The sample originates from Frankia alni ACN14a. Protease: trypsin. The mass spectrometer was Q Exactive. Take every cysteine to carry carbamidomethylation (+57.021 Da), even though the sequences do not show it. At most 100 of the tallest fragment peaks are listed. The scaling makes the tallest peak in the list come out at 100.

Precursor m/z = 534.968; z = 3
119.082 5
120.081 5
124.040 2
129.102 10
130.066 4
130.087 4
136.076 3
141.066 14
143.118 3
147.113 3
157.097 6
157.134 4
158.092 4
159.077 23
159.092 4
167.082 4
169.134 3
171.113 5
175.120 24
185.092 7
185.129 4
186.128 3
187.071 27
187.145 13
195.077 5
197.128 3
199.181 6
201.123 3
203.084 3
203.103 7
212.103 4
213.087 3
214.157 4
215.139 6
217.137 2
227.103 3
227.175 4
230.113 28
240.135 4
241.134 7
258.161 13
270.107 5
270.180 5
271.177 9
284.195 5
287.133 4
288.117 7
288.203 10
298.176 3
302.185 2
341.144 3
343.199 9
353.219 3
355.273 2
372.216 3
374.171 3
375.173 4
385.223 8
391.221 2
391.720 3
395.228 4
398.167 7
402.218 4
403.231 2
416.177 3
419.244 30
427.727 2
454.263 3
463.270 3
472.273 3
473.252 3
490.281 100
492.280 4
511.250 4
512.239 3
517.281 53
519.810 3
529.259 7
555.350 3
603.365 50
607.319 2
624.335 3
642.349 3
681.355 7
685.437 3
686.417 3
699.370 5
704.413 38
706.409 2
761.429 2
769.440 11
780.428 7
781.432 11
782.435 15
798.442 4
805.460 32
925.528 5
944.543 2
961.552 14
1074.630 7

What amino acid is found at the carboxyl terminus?
It is arginine (R).

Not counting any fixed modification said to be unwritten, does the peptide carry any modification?
No.

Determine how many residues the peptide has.
Peptide length = 15 residues.

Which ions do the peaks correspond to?
y1 +R 175.120, y2 +L 288.203, y3 +M 419.244, y4 +A 490.281, y5 +L 603.365, y5++ 302.185, y6 +T 704.413, y7 +T 805.460, y7++ 403.231, y9 +GV 961.552, y10 +L 1074.630, b2 +GE 187.071, b3 +T 288.117, b4 +Q 416.177, b5 +I 529.259, b6 +L 642.349, b7 +G 699.370, b8 +V 798.442, y1-NH3 158.092, y2-NH3 271.177, y3-NH3 402.218, y4-NH3 473.252, y9-H2O++ 472.273, b3-H2O 270.107, b4-H2O 398.167, b5-H2O 511.250, b5-NH3 512.239, b6-H2O 624.335, b7-H2O 681.355, b8-H2O 780.428, a2 159.077, int(GV-CO) 129.102, int(LG-CO) 143.118, int(GV) 157.097, int(LA-CO) 157.134, int(LG) 171.113, int(TT-H2O) 185.092, int(LA) 185.129, int(TL-CO) 187.145, int(TL-H2O) 197.128, int(IL-CO) 199.181, int(VT) 201.123, int(AM) 203.084, int(TT) 203.103, int(TQ-H2O) 212.103, int(TL) 215.139, int(IL) 227.175, int(TQ) 230.113, int(LGV) 270.180, int(ILG) 284.195, int(TQI) 343.199

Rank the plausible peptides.
  GETQILGVTTLAMLR (0.99)

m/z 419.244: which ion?
You are looking at y3 at m/z 419.244, which corresponds to the last 3 residues (MLR), charge 1+.